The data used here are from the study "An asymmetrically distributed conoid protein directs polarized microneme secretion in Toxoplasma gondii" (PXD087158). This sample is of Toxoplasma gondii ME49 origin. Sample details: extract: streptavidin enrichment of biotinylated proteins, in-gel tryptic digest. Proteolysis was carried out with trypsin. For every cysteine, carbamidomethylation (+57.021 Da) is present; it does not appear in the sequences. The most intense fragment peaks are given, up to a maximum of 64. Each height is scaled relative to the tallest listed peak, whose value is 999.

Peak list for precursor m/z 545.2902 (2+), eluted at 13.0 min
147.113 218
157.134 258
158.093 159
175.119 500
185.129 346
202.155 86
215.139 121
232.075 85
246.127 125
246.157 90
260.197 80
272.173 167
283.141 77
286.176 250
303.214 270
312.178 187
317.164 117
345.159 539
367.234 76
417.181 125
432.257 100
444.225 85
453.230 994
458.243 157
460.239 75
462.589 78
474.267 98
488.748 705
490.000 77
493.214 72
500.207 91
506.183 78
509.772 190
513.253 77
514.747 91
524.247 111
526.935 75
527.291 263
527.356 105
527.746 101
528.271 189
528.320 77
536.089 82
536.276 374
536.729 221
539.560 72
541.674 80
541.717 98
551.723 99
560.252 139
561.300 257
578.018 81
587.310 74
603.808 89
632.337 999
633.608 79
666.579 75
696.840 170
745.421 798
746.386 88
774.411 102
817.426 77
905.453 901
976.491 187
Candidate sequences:
#1 LACLAEEKR (firm)
PTMs: only the fixed ones
Molecular formula: C45H80N14O15S
Calculated monoisotopic mass: 1088.5648 Da
Explained intensity: 58%
Bonds covered: 8 of 8
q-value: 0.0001
Source protein: Alveolin domain containing intermediate filament IMC14 (ALV9, A0A125YGR4)
Protein positions: 502-510
Organism: Toxoplasma gondii
Neutral mass: 1088.566 Da
Matched peaks: 175.119 -> y(1), 303.214 -> y(2), 432.257 -> y(3), 561.300 -> y(4), 632.337 -> y(5), 745.421 -> y(6), 905.453 -> y(7), 453.230 -> y(7)^2, 976.491 -> y(8), 488.748 -> y(8)^2, 185.129 -> b(2), 345.159 -> b(3), 458.243 -> b(4), 158.093 -> y(1)-NH3, 444.225 -> y(7)-H2O^2, 157.134 -> a(2), 317.164 -> a(3), 232.075 -> int AC